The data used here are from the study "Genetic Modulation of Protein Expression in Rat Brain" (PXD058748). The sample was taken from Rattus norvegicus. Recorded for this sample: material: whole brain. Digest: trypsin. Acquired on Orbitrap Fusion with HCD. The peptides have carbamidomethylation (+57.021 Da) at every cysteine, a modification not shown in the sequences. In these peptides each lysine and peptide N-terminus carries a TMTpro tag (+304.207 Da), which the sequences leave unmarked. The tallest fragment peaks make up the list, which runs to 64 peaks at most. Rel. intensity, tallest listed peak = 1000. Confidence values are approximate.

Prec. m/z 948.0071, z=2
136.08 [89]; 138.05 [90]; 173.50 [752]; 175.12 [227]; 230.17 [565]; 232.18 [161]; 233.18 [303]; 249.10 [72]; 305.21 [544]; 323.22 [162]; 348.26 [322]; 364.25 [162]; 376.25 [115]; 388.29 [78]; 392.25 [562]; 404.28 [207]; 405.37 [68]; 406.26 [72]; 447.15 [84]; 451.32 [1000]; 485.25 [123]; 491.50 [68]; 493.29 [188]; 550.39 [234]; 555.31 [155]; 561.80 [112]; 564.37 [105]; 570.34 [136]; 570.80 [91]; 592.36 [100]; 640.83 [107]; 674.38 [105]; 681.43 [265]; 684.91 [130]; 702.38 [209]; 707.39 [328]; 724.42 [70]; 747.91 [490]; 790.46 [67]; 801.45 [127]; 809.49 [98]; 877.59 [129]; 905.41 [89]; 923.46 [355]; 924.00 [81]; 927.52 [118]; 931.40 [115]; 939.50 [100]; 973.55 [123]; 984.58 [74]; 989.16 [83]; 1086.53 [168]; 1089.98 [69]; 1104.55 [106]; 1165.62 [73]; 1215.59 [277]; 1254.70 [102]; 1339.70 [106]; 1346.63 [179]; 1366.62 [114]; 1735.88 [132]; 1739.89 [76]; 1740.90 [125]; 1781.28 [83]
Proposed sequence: STVDTDYQMVK 0.99
Formula: C70[13C]14H137N15[15N]4O27S
Precursor error: -0.3 ppm
Share of listed intensity explained: 36%
Protein: Adenosine deaminase (Ada, Q920P6)
Annotated peaks: 451.32 -> y1; 550.39 -> y2; 681.43 -> y3; 809.49 -> y4; 392.25 -> b1; 493.29 -> b2; 592.36 -> b3; 707.39 -> b4; 923.46 -> b6; 1086.53 -> b7; 364.25 -> a1; 564.37 -> a3; 939.50 -> precursor-NH3^2; 136.08 -> imm(Y); 305.21 -> whole tag